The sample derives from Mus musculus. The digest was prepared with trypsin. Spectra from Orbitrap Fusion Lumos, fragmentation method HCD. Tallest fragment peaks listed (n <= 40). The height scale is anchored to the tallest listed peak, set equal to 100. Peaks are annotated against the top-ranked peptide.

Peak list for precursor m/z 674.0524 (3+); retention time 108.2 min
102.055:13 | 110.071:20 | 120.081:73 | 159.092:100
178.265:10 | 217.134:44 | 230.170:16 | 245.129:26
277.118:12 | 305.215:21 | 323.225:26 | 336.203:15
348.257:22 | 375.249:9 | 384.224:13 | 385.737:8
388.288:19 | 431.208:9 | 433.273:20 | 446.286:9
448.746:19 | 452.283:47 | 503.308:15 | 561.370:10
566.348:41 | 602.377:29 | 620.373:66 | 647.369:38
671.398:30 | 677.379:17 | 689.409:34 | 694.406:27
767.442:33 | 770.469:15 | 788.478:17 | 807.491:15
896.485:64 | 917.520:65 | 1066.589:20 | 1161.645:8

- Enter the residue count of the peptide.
  Residue count: 12.

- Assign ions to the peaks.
  y2+ 566.35
y3+ 694.41
y4+ 807.49
b1+ 452.28
b3+ 620.37
b4+ 767.44
b5+ 896.49
b7+ 1066.59
y3-NH3+ 677.38
imm. E 102.06
imm. F 120.08
tag ion 305.22

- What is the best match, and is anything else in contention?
  (+304.21)-FPAFELGFLQK(+304.21)D (confidence 0.99)

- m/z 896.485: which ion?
  Ion: b5+. m/z: 896.485. Corresponds to the first 5 residues (FPAFE), charge 1+.

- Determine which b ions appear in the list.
  b1, b3, b4, b5 and b7.

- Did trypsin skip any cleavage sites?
  The number of missed sites is 1: after K11.